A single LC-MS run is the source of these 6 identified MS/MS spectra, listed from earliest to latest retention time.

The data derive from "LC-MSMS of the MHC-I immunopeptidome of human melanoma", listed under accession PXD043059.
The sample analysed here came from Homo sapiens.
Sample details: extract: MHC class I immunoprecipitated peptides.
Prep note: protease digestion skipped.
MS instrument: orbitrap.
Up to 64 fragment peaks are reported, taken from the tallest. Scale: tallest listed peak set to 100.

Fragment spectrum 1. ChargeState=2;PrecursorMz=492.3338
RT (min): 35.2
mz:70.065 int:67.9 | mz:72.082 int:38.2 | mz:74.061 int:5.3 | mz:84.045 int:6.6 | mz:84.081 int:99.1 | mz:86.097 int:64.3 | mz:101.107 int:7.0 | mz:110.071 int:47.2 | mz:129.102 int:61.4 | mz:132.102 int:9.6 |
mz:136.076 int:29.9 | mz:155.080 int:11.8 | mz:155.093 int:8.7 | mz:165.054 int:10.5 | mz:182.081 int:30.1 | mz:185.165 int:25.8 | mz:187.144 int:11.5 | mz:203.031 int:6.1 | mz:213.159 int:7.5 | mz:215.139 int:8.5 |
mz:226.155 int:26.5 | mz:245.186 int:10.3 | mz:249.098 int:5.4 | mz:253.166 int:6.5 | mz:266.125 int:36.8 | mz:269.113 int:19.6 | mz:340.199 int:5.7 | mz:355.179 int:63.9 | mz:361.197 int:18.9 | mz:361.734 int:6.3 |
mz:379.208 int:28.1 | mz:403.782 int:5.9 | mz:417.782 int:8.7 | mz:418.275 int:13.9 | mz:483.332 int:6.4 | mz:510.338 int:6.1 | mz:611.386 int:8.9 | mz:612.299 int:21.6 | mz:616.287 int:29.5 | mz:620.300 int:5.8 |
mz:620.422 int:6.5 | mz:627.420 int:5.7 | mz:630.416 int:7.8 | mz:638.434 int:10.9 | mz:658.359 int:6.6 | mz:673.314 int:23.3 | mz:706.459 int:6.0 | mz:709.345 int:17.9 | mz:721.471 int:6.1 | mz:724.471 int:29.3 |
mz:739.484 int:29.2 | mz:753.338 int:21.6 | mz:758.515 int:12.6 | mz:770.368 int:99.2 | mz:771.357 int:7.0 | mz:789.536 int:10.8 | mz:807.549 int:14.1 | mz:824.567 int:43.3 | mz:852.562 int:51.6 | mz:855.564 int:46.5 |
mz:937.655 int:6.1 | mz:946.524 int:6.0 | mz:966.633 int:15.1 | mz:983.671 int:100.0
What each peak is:
70.065,P immonium
72.082,V immonium
74.061,T immonium
84.081,K-NH3 immonium
86.097,L/I immonium
101.107,a1
132.102,y1
226.155,b2
245.186,y2
361.734,b7-NH3++
417.782,b8-H2O++
418.275,b8-NH3++
483.332,precursor-H2O++
510.338,int PKGKV
611.386,int PKGKVT
620.422,b6-H2O
630.416,y6
638.434,b6
721.471,b7-H2O
739.484,b7
758.515,y7
824.567,a8
852.562,b8
855.564,y8
Sequence: KPKGKVTIL (99%)
Modifications: none
Monoisotopic mass: 982.6539 Da
Species: Homo sapiens
Order not fixed by the main ion series: G4-V6

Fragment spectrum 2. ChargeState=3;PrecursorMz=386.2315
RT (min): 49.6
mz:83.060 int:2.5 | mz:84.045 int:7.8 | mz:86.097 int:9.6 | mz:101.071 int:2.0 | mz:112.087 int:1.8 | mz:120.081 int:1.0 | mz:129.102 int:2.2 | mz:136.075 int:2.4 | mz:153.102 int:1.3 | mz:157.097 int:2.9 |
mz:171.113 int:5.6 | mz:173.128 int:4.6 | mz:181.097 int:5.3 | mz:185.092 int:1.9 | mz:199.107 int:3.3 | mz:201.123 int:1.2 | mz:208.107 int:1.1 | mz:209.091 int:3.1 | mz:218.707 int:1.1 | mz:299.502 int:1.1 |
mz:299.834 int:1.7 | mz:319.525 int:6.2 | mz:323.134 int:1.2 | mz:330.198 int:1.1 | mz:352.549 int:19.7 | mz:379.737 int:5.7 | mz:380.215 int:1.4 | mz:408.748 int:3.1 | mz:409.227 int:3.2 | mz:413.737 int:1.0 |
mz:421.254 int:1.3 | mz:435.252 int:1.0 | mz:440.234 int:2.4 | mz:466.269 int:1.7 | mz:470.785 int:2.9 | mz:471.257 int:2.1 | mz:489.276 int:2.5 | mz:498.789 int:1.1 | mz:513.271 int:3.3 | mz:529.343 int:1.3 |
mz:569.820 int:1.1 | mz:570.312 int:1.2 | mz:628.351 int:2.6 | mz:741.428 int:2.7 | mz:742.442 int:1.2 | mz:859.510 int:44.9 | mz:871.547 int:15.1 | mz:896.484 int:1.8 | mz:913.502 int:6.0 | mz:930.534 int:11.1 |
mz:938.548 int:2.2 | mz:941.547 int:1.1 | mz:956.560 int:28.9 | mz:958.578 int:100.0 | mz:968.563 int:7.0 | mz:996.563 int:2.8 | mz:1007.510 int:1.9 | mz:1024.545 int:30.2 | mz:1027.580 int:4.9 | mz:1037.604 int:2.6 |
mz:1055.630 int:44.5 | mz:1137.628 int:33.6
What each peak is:
86.097,L/I immonium
112.087,R-NH3 immonium
157.097,int PS-CO
171.113,a2
173.128,int SL-CO
181.097,b2-H2O
185.092,int PS
199.107,b2
201.123,int SL
352.549,y10+++
379.737,y7++
470.785,y9-H2O++
489.276,y5
628.351,y6-NH3
741.428,y7-NH3
871.547,y8
941.547,y9-NH3
958.578,y9
1055.630,y10
Sequence: TPSLIRAGSRV (99%)
Modifications: none
Monoisotopic mass: 1155.6724 Da
Species: Homo sapiens
Order not fixed by the main ion series: I5-R6, A7-V11

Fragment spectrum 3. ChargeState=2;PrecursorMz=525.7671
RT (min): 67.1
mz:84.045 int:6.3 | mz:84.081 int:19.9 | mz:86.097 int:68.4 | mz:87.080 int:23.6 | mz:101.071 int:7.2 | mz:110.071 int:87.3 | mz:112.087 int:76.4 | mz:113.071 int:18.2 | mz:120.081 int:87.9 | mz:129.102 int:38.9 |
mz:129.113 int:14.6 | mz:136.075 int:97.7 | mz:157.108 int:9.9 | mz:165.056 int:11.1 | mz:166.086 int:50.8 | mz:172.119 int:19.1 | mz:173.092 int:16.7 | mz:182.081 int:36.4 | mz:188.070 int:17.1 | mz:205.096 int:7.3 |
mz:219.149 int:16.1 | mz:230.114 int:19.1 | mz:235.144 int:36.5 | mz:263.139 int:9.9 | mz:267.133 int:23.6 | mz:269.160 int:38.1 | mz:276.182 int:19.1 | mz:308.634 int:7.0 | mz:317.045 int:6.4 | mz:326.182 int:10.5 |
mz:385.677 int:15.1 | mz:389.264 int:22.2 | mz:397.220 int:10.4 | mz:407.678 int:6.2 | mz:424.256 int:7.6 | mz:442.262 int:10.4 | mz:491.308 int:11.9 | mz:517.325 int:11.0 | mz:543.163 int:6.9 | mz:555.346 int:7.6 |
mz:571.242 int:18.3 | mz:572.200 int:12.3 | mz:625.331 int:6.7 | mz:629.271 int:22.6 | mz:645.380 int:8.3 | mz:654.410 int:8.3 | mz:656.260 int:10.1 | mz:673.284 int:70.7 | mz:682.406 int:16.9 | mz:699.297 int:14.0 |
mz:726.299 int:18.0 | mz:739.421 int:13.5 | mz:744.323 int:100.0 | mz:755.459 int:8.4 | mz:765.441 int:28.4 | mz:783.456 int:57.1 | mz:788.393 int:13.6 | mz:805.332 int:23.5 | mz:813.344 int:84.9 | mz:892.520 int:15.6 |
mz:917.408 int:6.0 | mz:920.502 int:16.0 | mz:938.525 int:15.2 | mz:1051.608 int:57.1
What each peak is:
84.045,E-H2O immonium
86.097,L/I immonium
110.071,H immonium
136.075,Y immonium
235.144,a2
263.139,b2
269.160,y2
326.182,y3
397.220,y4
625.331,y6
788.393,y7
Sequence: VYYEVAGHL (99%)
Modifications: none
Monoisotopic mass: 1049.5182 Da
Species: Homo sapiens
Order not fixed by the main ion series: V1-Y2, E4-V5, H8-L9

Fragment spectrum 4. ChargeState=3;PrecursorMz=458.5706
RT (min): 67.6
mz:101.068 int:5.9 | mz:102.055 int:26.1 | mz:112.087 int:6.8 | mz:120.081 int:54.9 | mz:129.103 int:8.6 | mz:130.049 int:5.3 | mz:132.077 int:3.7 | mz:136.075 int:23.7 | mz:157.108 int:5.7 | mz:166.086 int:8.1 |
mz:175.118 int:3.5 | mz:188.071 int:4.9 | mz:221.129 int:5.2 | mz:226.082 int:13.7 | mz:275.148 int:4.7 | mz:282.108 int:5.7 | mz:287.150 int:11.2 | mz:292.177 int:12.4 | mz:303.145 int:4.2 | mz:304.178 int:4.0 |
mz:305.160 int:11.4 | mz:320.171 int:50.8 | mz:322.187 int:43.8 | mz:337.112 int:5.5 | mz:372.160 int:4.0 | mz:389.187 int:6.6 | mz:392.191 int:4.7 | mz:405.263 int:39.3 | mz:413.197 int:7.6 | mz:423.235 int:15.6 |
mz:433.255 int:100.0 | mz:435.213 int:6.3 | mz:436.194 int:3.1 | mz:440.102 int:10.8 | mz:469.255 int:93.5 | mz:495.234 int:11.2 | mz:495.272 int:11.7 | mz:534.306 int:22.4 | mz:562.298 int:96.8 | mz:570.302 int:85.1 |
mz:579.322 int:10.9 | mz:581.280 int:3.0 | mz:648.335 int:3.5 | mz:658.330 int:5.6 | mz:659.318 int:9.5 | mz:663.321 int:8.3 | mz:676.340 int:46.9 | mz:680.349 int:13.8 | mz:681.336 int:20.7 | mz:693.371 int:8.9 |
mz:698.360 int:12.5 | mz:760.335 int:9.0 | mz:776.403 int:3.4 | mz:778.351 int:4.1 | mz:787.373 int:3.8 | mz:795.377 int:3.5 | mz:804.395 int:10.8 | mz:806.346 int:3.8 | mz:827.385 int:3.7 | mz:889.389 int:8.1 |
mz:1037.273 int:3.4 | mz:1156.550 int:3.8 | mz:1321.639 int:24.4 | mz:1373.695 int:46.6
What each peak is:
102.055,E immonium
112.087,R-NH3 immonium
120.081,F immonium
136.075,Y immonium
166.086,y1
292.177,a2
303.145,b2-NH3
304.178,y2-H2O
305.160,y2-NH3
320.171,b2
322.187,y2
405.263,a3
433.255,b3
469.255,y3
534.306,a4
562.298,b4
570.302,y4
658.330,b5-H2O
659.318,b5-NH3
676.340,b5
680.349,y5-H2O
681.336,y5-NH3
698.360,y5
776.403,a6
787.373,b6-NH3
795.377,y6-NH3
804.395,b6
1373.695,precursor
Sequence: RYLENQTFRF (99%)
Modifications: none
Monoisotopic mass: 1372.6888 Da
Species: Homo sapiens
Order not fixed by the main ion series: R1-Y2

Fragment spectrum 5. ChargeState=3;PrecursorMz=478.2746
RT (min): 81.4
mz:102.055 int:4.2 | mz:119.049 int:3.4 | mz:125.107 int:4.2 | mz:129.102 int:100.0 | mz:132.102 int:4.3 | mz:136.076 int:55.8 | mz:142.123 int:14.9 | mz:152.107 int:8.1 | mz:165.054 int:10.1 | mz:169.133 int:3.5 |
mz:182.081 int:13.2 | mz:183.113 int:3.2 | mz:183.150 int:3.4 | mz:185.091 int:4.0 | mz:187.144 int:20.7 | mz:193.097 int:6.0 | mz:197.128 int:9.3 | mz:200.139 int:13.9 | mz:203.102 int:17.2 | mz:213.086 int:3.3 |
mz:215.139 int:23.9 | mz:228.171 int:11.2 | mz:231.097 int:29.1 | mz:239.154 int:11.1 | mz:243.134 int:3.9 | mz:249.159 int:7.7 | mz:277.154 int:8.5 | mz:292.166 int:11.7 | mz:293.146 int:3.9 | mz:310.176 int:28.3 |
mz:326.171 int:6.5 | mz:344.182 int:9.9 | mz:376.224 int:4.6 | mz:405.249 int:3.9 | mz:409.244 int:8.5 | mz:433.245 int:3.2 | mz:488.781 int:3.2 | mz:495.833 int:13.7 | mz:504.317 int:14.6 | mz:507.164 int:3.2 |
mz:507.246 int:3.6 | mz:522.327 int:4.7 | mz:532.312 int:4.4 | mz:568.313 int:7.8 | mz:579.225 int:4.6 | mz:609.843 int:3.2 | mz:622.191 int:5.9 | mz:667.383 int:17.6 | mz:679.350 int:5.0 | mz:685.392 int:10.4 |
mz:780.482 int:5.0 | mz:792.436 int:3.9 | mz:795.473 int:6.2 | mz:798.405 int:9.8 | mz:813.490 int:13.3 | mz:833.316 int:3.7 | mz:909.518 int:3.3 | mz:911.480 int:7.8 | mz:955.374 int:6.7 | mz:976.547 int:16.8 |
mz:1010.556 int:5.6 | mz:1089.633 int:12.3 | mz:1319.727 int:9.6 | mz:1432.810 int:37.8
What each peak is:
102.055,E immonium
136.076,Y immonium
182.081,y1
187.144,a2
197.128,b2-H2O
215.139,b2
292.166,y2-H2O
293.146,y2-NH3
310.176,y2
326.171,b3-H2O
344.182,b3
376.224,int YIV
405.249,int IYK
409.244,y3
488.781,y7++
504.317,y4-H2O
507.246,int TEIY
522.327,y4
568.313,int IYKY
609.843,y9++
685.392,y5
813.490,y6
911.480,b7
976.547,y7
1089.633,y8
1319.727,y10
1432.810,precursor
Sequence: LTEIYKYIVKY (99%)
Modifications: none
Monoisotopic mass: 1431.8014 Da
Species: Homo sapiens
Order not fixed by the main ion series: none

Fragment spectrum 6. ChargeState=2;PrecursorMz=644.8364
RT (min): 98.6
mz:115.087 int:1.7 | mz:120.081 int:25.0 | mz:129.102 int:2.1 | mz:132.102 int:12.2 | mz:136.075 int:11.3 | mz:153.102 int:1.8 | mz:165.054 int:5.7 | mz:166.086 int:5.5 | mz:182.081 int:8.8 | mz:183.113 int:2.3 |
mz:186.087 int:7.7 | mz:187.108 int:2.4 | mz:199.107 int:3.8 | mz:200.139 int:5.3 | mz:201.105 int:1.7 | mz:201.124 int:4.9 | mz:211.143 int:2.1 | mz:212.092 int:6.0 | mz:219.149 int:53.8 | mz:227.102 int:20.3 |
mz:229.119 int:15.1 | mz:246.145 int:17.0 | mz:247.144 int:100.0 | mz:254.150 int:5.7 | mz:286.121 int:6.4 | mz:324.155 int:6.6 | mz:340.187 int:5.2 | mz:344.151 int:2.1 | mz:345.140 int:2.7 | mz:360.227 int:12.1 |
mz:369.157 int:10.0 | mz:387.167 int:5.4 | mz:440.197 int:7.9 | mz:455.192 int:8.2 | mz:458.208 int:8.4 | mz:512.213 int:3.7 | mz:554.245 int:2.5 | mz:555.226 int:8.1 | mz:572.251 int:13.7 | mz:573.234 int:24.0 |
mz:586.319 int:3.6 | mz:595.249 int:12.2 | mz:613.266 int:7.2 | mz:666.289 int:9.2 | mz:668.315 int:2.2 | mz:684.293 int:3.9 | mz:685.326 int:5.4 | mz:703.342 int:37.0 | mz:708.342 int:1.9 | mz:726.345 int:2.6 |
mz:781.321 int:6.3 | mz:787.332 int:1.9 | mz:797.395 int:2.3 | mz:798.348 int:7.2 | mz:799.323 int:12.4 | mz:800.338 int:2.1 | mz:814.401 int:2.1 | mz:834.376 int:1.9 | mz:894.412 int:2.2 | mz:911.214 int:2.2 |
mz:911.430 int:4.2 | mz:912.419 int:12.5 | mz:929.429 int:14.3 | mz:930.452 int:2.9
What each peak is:
120.081,F immonium
132.102,y1
186.087,int AN
199.107,int PE-CO
211.143,int LP
219.149,a2
227.102,int PE
229.119,y2-NH3
246.145,y2
247.144,b2
286.121,int PMG
324.155,int PEP
340.187,int LPE
360.227,b3
387.167,int PMGT
455.192,int PEPM
458.208,int PMGTA
512.213,int PEPMG
572.251,int PMGTAN
586.319,b5
613.266,int PEPMGT
685.326,y7-H2O
703.342,y7
814.401,b7
911.430,y9-H2O
912.419,y9-NH3
929.429,y9
Sequence: VFLPEPMGTANI (99%)
Modifications: none
Monoisotopic mass: 1287.6533 Da
Species: Homo sapiens
Order not fixed by the main ion series: V1-F2, P4-E5, P6-M7, G8-A10